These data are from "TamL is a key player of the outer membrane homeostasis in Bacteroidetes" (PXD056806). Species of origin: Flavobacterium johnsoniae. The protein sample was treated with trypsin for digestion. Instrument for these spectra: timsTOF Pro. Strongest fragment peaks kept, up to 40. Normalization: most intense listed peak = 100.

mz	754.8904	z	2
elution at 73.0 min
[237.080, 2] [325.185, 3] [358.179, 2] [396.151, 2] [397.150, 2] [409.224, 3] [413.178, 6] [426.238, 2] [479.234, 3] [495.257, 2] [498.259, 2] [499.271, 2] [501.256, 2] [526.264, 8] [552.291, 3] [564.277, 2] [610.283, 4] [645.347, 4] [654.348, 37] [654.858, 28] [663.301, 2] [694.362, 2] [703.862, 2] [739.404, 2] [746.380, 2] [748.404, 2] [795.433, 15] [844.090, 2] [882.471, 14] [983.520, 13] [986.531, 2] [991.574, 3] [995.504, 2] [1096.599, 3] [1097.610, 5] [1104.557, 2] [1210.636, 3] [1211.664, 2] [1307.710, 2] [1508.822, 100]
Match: SNPNLTSPLSFGFK (probable, 90%)
Modified residues: none
Monoisotopic mass: 1507.7671 Da
Precursor mass error: -0.6 ppm
Intensity explained: 39%
Bond coverage: 6 of 13
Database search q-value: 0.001
Observed mass: 1507.766 Da
Peak identities:
- y7, 795.433
- y8, 882.471
- y9, 983.520
- y10, 1096.599
- y11, 1210.636
- y12, 1307.710
- y12²⁺, 654.348
- b4, 413.178
- b5, 526.264
- y12-H2O²⁺, 645.347
- b4-NH3, 396.151
- b6-NH3, 610.283
- precursor-NH3²⁺, 746.380
- internal-PNL, 325.185